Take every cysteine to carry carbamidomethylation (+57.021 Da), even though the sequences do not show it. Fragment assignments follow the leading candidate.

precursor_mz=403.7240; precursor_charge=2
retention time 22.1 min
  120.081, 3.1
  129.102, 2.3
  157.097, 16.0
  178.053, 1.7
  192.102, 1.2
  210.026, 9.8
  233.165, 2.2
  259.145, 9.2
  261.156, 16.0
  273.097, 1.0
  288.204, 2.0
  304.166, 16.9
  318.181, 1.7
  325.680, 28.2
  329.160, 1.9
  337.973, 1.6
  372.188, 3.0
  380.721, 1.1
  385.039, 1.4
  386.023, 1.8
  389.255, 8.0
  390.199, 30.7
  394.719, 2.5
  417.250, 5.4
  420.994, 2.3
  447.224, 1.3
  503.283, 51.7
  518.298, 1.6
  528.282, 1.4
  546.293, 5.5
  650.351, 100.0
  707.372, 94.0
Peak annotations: 261.156 y3 +GGK | 390.199 y4 +E | 503.283 y5 +L | 650.351 y6 +F | 325.680 y6^2 | 707.372 y7 +G | 157.097 b2 +VG | 304.166 b3 +F | 417.250 b4 +L | 546.293 b5 +E | 372.188 y4-H2O | 528.282 b5-H2O | 129.102 a2 | 389.255 a4 | 518.298 a5 | 394.719 precursor-H2O^2 | 318.181 int(GFL) | 447.224 int(GFLE) | 120.081 imm F
Candidates:
1. VGFLEGGK, probability 99%
Mods: none | Elemental formula: C37H59N9O11 | Theoretical neutral mass: 805.4334 Da | Precursor mass error: +0.1 ppm | Intensity explained: 91% | Cleavages seen: 5 of 7 | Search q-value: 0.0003 | Source protein: Trypsin (P00761) | Taxon: Sus scrofa | Measured neutral mass: 805.433 Da | Termini: one end was not made by the enzyme | Order not fixed by the main ion series: G6-K8

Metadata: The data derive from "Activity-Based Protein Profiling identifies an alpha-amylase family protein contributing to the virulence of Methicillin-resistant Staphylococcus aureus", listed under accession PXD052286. Sample origin: Staphylococcus aureus. Sample conditions: strain: USA300 JE2; material: cells; medium: tryptic soy agar with 100 mM MgCl2; time: 24 h growth; extract: streptavidin enrichment of probe-labelled proteins. The proteins had been digested by trypsin. Instrument used: LTQ Orbitrap. Fragmentation used: CID.